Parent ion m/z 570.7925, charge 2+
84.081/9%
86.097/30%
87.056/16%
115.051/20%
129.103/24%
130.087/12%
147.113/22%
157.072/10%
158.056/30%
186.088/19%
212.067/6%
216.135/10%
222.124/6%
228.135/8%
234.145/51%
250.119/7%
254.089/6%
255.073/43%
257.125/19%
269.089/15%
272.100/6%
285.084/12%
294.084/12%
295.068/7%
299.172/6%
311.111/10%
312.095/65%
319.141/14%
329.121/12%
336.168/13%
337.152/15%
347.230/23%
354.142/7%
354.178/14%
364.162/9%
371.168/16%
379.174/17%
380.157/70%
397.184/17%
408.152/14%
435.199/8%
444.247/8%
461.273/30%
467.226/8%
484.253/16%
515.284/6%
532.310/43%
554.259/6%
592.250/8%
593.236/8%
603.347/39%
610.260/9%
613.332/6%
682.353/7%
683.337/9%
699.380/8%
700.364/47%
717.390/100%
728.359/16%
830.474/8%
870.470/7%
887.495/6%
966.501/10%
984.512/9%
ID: no peptide assigned
Neutral mass: 1139.570 Da

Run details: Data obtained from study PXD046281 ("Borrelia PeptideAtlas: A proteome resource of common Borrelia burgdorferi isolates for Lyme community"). The sample was prepared from Borreliella burgdorferi. Recorded for this sample: run type: fraction series; strain: B31-5A4; extract: total proteome, high pH reversed-phase fractionation; fraction: fraction 12.